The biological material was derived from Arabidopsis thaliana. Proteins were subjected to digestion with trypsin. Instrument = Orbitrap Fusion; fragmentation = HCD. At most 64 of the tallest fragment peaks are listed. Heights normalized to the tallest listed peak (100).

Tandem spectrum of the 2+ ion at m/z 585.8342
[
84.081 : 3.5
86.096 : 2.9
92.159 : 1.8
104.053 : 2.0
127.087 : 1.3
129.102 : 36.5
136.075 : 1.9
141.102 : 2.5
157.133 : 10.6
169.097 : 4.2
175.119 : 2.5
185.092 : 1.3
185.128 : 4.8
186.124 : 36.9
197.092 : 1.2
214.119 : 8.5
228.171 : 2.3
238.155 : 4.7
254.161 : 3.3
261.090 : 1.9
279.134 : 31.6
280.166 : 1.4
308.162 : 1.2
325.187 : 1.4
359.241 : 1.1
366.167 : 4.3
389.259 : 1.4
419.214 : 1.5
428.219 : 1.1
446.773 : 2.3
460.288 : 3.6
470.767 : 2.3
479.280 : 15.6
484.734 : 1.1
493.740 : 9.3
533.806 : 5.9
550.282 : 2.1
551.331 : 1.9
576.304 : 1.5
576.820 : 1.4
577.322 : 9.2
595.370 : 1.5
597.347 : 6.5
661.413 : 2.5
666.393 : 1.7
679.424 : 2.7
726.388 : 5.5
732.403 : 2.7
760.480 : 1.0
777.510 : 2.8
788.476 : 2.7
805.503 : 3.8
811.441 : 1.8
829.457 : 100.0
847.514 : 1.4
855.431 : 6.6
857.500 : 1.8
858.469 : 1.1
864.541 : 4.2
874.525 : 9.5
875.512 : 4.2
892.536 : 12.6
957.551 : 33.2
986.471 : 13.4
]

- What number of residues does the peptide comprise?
  It contains 10 residues.

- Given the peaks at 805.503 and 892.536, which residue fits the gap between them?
  The match is serine (S): gap 87.033, residue mass 87.032.

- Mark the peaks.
  279.134 = y2, 366.167 = y3, 576.304 = y5, 732.403 = y6, 829.457 = y7, 957.551 = y8, 479.280 = y8 2+, 214.119 = b2, 595.370 = b5, 805.503 = b7, 892.536 = b8, 446.773 = b8 2+, 811.441 = y7-H2O, 470.767 = y8-NH3 2+, 197.092 = b2-NH3, 325.187 = b3-NH3, 788.476 = b7-NH3, 874.525 = b8-H2O, 875.512 = b8-NH3, 186.124 = a2, 777.510 = a7, 864.541 = a8, 577.322 = precursor-NH3 2+, 185.092 = internal SP, 228.171 = internal VK, 254.161 = internal PR, 551.331 = internal PRPLS, 84.081 = imm. K-NH3, 86.096 = imm. L/I, 136.075 = imm. Y

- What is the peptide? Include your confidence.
  NVKPRPLSPY (very strong)

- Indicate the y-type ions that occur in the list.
  y2, y3, y5, y6, y7 and y8.

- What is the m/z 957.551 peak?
  The peak at m/z 957.551 comes from y8, that is, the last 8 residues (KPRPLSPY), charge 1+.